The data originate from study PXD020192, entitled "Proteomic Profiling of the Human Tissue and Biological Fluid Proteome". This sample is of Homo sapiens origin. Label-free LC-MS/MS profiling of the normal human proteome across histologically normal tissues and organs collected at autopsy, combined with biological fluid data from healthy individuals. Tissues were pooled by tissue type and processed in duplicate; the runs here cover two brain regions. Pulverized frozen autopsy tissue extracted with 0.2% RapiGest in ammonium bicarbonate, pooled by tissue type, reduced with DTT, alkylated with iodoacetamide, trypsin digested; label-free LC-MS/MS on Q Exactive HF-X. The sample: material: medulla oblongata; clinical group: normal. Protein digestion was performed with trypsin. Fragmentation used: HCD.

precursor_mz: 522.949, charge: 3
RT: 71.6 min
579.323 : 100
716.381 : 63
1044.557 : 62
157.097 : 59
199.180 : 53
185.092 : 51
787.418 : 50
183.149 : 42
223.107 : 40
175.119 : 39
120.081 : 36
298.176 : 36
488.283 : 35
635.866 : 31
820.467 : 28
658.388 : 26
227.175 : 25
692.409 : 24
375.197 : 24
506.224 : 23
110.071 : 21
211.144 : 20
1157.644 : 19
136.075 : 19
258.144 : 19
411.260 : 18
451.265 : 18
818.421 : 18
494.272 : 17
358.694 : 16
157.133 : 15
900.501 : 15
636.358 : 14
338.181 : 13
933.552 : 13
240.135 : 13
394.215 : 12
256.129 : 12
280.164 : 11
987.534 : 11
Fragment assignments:
mz,ion
175.119,y1 +R
375.197,y3 +AE
488.283,y4 +L
658.388,y6 +GL
818.421,y7 +C[Carbamidomethyl]
506.224,b4-NH3
136.075,Y immonium
Rank 1: [Carbamidomethyl]-SYSKLLC[Carbamidomethyl]GLLAER, toss-up